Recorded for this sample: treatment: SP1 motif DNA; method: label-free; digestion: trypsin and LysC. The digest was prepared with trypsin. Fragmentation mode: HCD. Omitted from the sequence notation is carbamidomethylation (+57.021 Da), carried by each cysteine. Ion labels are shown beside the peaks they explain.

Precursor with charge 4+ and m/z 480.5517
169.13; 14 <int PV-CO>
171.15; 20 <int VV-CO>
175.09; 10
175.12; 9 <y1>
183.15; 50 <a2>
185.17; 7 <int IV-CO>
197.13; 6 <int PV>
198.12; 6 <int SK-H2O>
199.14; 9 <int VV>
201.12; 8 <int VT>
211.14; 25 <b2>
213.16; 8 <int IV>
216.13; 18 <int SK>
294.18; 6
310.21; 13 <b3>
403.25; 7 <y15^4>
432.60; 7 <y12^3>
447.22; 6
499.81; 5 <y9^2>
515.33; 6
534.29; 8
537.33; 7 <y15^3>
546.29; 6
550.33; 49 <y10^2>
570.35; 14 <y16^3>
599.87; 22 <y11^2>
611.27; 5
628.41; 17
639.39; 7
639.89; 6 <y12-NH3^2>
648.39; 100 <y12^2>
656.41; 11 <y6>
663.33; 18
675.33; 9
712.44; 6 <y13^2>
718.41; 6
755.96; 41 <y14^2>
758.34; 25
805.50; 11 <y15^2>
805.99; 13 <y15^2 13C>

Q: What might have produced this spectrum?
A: PIVVSKPVTVSRPIAISR (almost certain)